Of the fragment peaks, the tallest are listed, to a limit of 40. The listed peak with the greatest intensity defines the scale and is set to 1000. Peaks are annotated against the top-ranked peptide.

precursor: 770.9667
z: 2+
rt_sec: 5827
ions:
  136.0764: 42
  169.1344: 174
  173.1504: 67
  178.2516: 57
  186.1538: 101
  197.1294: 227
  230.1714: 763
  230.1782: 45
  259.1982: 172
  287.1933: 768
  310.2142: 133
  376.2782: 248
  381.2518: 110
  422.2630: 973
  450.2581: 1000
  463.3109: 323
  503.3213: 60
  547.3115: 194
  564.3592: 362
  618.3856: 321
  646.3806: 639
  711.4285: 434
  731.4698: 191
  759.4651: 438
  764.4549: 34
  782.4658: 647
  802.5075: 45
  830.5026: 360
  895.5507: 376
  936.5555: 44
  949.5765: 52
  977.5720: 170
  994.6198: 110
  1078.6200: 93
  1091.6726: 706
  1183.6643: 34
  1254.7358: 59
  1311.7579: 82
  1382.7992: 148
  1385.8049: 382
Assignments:
- 376.2782: y1 +K(tmt)
- 463.3109: y2 +S
- 564.3592: y3 +T
- 711.4285: y4 +F
- 782.4658: y5 +A
- 895.5507: y6 +I
- 994.6198: y7 +V
- 1091.6726: y8 +P
- 1254.7358: y9 +Y
- 287.1933: b1 +(tmt)-G
- 450.2581: b2 +Y
- 547.3115: b3 +P
- 646.3806: b4 +V
- 759.4651: b5 +I
- 830.5026: b6 +A
- 977.5720: b7 +F
- 1078.6200: b8 +T
- 764.4549: y5-18
- 259.1982: a1
- 422.2630: a2
- 618.3856: a4
- 731.4698: a5
- 802.5075: a6
- 949.5765: a7
- 169.1344: int(PV-28)
- 197.1294: int(PV)
- 310.2142: int(PVI)
- 381.2518: int(PVIA)
- 136.0764: imm Y
- 230.1714: tag ion
Peptide: (tmt)-GYPVIAFTSK(tmt)
Confidence in the match: 99%
Monoisotopic mass: 1539.9067 Da; Share of listed intensity explained: 91%; Bond coverage: 9 of 9; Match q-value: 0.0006; Source protein: CO dehydrogenase/acetyl-CoA synthase delta subunit, TIM barrel (Dhaf_2796, B8FXA1); Location: 258-267; Observed mass: 1539.919 Da; Residues the ladder does not order: none

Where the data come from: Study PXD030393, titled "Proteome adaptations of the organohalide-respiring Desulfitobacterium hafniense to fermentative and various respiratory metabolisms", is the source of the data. organism=Desulfitobacterium hafniense DCB-2. Sample conditions: strain: DCB-2; material: cells; extract: OFF-Gel peptide fraction; fraction: 12. enzyme=trypsin. Instrument: Orbitrap Fusion Lumos; fragmentation: HCD.